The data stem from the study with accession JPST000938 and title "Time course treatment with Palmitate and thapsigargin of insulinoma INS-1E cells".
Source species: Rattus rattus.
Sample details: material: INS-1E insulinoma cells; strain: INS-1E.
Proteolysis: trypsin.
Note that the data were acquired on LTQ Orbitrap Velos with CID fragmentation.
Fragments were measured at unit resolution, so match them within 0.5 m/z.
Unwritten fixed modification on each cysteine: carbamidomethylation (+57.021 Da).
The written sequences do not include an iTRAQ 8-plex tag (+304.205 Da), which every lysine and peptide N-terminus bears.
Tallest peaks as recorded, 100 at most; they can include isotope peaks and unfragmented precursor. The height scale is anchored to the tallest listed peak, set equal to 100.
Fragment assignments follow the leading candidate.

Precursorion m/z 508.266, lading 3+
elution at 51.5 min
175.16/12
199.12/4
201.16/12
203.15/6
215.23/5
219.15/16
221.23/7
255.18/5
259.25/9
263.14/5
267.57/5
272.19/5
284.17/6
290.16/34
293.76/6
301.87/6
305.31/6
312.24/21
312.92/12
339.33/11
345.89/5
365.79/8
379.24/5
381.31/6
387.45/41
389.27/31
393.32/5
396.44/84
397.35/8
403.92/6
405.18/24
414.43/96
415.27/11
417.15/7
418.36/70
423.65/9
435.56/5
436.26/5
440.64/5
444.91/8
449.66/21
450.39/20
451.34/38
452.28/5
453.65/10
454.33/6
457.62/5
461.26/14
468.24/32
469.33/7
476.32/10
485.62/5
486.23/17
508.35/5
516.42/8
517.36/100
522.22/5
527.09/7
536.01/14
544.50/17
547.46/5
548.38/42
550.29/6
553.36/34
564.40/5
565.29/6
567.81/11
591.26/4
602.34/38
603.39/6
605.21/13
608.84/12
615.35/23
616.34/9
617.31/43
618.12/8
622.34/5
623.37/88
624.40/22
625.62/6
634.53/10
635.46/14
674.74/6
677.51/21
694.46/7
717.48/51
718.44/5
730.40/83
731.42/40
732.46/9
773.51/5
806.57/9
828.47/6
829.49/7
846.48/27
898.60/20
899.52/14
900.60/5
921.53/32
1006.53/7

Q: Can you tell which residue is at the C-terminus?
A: Arginine, i.e. R.

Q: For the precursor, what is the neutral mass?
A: 1521.776 Da, obtained as 3 × (m/z − 1.00728).

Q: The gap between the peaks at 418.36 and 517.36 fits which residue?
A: The step is 99.00; valine (V) has residue mass 99.07 and matches it.

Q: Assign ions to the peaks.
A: 175.16 = y1, 272.19 = y2-H2O, 290.16 = y2, 301.87 = y5 2+, 389.27 = y3, 418.36 = b1, 423.65 = y7 2+, 461.26 = b5 2+, 517.36 = b2, 544.50 = y9-H2O 2+, 553.36 = y9 2+, 567.81 = b7 2+, 602.34 = y5, 603.39 = y5 iso1, 617.31 = b8 2+, 677.51 = b3, 717.48 = y6, 718.44 = y6 iso1, 806.57 = b4, 828.47 = y7-H2O, 846.48 = y7, 921.53 = b5, 1006.53 = y8

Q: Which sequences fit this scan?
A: LVCEDVNVDR
Confidence: 0.99

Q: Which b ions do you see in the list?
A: b1, b2, b3, b4, b5, b7 and b8.